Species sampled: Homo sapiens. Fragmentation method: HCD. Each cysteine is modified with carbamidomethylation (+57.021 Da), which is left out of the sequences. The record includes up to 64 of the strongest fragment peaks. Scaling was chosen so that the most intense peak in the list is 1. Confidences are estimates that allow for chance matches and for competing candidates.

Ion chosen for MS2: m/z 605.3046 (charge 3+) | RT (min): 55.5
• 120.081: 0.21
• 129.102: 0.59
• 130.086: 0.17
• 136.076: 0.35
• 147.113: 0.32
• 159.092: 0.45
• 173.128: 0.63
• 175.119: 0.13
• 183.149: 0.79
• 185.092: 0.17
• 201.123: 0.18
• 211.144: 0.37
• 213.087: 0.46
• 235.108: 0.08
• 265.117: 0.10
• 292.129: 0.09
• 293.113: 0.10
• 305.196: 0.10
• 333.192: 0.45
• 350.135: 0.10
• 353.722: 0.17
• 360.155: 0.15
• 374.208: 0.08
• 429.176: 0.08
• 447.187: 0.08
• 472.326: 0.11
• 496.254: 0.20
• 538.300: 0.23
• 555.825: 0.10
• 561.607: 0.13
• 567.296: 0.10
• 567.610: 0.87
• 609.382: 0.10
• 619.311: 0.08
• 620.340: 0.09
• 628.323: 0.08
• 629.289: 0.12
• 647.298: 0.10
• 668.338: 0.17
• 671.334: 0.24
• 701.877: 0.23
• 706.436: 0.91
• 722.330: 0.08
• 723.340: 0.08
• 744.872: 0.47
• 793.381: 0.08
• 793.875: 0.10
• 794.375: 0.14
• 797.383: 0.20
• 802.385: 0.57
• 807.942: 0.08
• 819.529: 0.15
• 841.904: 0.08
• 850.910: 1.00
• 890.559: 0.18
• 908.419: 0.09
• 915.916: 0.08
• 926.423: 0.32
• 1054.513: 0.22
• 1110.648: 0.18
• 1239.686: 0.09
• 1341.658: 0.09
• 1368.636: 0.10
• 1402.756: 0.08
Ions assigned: 120.081 immonium F | 129.102 y1-18 | 130.086 y1-17 | 136.076 immonium Y | 147.113 y1 | 159.092 immonium W | 173.128 int SL-28 | 183.149 a2 | 185.092 int PD-28 | 201.123 int SL | 211.144 b2 | 213.087 int PD | 235.108 int FS | 333.192 y2 | 350.135 int DFS | 360.155 int PDF | 447.187 int PDFS | 496.254 y3 | 567.296 y4 | 567.610 y14^3 | 619.311 y10-17^2 | 629.289 b6-18 | 647.298 b6 | 668.338 y5 | 671.334 y11^2 | 744.872 y12^2 | 793.381 y13-18^2 | 793.875 y13-17^2 | 794.375 y13-17^2+i | 797.383 y6 | 802.385 y13^2 | 841.904 y14-18^2 | 850.910 y14^2 | 908.419 y7-18 | 926.423 y7 | 1054.513 y8 | 1341.658 y11
Interpretation: IPDFSSLKEETAYWK (very high)
Chemical formula: C85H124N18O26; Theoretical neutral mass: 1812.8934 Da; Mass error: -0.8 ppm; Intensity explained: 73%; Cleavages seen: 13 of 14; Order not fixed by the main ion series: none